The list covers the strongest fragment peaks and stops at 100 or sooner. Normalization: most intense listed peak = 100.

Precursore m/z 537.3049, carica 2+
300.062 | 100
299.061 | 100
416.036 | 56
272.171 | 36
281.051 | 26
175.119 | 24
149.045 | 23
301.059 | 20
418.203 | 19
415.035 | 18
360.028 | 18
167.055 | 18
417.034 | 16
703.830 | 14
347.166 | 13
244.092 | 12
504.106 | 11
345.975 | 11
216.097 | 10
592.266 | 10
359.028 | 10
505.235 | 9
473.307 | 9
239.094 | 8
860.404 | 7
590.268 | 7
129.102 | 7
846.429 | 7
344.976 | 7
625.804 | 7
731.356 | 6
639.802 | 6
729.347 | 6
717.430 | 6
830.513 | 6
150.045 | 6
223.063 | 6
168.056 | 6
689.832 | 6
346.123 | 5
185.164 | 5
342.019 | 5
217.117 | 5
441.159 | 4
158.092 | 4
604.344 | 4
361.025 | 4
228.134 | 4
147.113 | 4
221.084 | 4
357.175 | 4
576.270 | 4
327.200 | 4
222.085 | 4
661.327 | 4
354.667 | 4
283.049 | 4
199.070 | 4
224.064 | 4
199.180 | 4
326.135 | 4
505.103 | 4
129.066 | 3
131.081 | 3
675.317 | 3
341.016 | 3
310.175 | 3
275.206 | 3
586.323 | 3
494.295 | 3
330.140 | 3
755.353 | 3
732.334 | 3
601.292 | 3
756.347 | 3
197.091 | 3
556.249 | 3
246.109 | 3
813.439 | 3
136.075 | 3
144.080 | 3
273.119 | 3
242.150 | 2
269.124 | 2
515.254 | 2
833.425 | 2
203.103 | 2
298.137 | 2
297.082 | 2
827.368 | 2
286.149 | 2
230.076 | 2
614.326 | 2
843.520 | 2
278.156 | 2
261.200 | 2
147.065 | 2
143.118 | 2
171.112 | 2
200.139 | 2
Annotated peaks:
- 129.102: y1-H2O
- 147.113: y1
- 216.097: a2
- 244.092: b2
- 275.206: y2
- 357.175: b3
- 473.307: y4
- 604.344: y5
- 717.430: y6
- 830.513: y7
Top candidate: (+57.02)-GEIIMPTKK, 30%; GE(+57.02)IIMPTKK, 5%
The site of the modification is ambiguous.
Precursor neutral mass: 1072.595 Da

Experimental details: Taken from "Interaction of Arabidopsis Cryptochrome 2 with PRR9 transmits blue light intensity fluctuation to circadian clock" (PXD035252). The sample analysed here came from Arabidopsis thaliana. The study asks how blue light intensity reaches the Arabidopsis circadian clock, showing that CRY2 binds the clock protein PRR9 and limits its phosphorylation. Immunoprecipitation-mass spectrometry of PRR9-GFP from blue-light-exposed transgenic seedlings, in biological replicates, was used to map in vivo PRR9 phosphorylation sites. Two-week-old PRR9:PRR9-GFP seedlings, 5 h blue light; GFP-Trap immunoprecipitation, on-bead trypsin digestion; 20 cm EASY-Spray C18 nanoLC, 75 min gradient; Orbitrap Fusion Lumos DDA with HCD; Proteome Discoverer 2.4 with phosphorylation as variable modification. Sample details: genotype: PRR9:PRR9-GFP transgenic; material: seedlings; treatment: blue light 40 µmol m-2 s-1; time: 5 h blue light from ZT0 (ZT5); medium: MS medium with 3% sucrose; extract: GFP-Trap immunoprecipitation of PRR9-GFP, on-bead trypsin digest. enzyme=trypsin. Fragment spectra were generated by HCD and measured on Orbitrap Fusion Lumos.